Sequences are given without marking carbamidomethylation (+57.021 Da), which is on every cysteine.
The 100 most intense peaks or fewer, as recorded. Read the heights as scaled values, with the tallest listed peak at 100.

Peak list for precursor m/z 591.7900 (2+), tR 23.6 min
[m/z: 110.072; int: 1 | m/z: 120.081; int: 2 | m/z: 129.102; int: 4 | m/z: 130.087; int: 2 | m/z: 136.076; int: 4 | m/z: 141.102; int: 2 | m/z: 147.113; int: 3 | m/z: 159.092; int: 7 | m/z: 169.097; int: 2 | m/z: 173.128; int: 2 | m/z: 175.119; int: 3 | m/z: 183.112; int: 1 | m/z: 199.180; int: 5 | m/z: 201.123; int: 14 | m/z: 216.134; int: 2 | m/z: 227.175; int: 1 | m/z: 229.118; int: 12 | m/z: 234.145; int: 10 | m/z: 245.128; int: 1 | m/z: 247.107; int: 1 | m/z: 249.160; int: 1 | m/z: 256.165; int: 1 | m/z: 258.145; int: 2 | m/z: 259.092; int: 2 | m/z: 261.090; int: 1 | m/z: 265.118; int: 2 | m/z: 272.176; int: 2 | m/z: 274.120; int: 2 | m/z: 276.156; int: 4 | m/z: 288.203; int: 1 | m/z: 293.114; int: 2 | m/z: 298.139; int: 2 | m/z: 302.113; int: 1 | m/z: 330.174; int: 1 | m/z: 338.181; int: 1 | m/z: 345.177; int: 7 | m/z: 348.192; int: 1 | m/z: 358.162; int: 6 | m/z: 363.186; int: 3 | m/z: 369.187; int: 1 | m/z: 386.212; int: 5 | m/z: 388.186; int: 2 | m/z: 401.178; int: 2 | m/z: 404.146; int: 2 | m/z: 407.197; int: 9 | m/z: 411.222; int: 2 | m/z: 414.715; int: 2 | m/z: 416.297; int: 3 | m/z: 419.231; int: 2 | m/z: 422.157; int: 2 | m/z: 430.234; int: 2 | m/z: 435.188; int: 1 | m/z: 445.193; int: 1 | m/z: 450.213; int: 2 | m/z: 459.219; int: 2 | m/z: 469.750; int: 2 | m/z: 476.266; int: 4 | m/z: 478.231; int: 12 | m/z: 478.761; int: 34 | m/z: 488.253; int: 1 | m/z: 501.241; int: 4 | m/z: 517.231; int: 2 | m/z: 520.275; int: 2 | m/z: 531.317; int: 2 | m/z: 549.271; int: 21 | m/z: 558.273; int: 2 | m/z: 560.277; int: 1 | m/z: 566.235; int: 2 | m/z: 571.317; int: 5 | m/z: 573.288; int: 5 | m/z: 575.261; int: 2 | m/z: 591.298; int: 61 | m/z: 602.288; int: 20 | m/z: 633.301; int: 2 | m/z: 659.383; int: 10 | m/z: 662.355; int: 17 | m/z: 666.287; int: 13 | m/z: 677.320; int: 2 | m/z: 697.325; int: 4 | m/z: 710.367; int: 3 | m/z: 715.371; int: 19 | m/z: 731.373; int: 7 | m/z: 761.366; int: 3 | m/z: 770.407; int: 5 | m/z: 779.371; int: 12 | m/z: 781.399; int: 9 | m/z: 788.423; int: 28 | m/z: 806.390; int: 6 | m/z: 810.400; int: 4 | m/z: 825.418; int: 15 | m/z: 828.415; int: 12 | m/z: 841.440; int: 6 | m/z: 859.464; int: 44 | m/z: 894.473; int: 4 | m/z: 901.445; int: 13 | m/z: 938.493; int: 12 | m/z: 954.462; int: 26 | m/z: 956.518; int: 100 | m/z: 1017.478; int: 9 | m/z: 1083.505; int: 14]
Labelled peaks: 147.113: y1 +K, 276.156: y2 +E, 407.197: y3 +M, 478.231: y4 +A, 549.271: y5 +A, 662.355: y6 +L, 825.418: y7 +Y, 954.462: y8 +E, 1083.505: y9 +E, 229.118: b2 +VE, 358.162: b3 +E, 129.102: y1-H2O, 130.087: y1-NH3, 258.145: y2-H2O, 201.123: a2, 256.165: int LAA, 274.120: int AAM, 348.192: int YLA, 404.146: int EEY-H2O, 419.231: int YLAA, 422.157: int EEY, 136.076: immonium Y
Proposed sequence: VEEYLAAMEK, very strong, 99%
Modifications: none
Theoretical neutral mass: 1181.5638 Da
Precursor mass error: +1.4 ppm
Explained intensity: 24%
Cleavages seen: 9 of 9
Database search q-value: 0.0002
Protein match: methionine--tRNA ligase (PPAR00522_LOCUS8870, A0A7S0UYL9)
Protein positions: 473-482
Neutral mass: 1181.565 Da
Order not fixed by the main ion series: none

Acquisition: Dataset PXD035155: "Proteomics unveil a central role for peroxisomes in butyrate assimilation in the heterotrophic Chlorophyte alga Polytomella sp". Sample: Polytomella sp. SAG 198.80. The sample: strain: SAG 198.80; material: cells; medium: HBP medium with butyrate (1 gC/L); time: exponential growth phase. For digestion, trypsin was used. The instrument in this experiment was Q Exactive HF.